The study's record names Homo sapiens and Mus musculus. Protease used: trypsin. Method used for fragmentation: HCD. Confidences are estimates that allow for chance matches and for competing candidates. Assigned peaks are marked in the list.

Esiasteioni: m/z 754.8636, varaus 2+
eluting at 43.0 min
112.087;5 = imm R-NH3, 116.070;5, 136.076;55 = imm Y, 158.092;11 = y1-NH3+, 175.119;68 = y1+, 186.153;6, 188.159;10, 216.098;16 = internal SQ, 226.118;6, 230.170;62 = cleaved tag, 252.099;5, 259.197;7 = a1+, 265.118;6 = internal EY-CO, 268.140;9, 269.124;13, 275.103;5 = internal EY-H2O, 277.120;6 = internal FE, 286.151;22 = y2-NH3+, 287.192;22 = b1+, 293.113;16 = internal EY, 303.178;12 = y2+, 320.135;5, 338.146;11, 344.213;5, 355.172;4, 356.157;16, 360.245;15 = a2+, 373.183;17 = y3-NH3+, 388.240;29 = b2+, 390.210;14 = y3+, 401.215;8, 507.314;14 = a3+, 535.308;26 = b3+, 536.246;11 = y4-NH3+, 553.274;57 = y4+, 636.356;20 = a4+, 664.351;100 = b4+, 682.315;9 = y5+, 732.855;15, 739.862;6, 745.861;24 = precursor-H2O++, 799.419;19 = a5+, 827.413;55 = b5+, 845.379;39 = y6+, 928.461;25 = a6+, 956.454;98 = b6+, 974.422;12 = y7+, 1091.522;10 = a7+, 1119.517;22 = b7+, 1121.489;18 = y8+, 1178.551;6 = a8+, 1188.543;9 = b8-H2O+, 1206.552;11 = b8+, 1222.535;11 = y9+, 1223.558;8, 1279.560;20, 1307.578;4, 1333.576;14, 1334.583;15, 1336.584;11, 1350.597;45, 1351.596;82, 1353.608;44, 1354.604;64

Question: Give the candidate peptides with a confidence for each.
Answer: [TMT6plex]-GTFEYEYSQR (very strong, 99%)

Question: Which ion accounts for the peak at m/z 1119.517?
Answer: Assignment for m/z 1119.517: b7+, i.e. the first 7 residues (GTFEYEY), charge 1+.

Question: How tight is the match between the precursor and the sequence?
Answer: Since the calculated m/z is 754.8646, the error works out to -1.3 ppm.

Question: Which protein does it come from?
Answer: Splicing factor, proline- and glutamine-rich (SFPQ, P23246, Homo sapiens), residues 484 to 493 (other genes whose proteins hold it: 1).